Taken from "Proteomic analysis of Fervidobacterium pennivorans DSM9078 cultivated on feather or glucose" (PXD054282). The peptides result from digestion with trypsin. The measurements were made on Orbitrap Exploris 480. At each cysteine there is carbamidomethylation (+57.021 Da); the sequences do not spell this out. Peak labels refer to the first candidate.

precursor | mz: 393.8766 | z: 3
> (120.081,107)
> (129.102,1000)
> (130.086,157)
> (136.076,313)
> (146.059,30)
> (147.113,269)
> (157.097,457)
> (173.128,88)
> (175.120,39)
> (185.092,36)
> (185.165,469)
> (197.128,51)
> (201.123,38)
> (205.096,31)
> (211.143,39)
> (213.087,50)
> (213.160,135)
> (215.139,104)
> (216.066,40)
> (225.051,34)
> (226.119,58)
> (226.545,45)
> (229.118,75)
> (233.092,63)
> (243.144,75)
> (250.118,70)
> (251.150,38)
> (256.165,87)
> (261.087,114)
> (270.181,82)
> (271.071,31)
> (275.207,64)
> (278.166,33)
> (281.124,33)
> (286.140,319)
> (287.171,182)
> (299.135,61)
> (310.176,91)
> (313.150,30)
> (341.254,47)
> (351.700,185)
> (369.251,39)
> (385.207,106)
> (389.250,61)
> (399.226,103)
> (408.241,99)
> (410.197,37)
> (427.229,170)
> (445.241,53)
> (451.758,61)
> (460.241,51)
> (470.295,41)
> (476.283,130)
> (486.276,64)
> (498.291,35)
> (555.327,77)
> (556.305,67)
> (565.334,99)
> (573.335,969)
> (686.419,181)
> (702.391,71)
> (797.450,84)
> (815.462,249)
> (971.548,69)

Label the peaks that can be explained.
147.113 y1 +K, 310.176 y2 +Y, 565.334 y5 +GVV, 702.391 y6 +H, 351.700 y6++, 408.241 y7++ +I, 451.758 y8++ +S, 129.102 y1-H2O, 130.086 y1-NH3, 261.087 b2-NH3, 250.118 a2, 256.165 internal GVV, 136.076 immonium Y

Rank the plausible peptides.
NYSIHGVVYK, very strong

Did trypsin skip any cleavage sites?
Count: 0.

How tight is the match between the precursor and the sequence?
That is an error of -0.4 ppm, since the calculated m/z is 393.8767.

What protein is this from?
Riboflavin biosynthesis protein (Ferpe_0197, H9UA05), residues 178 to 187.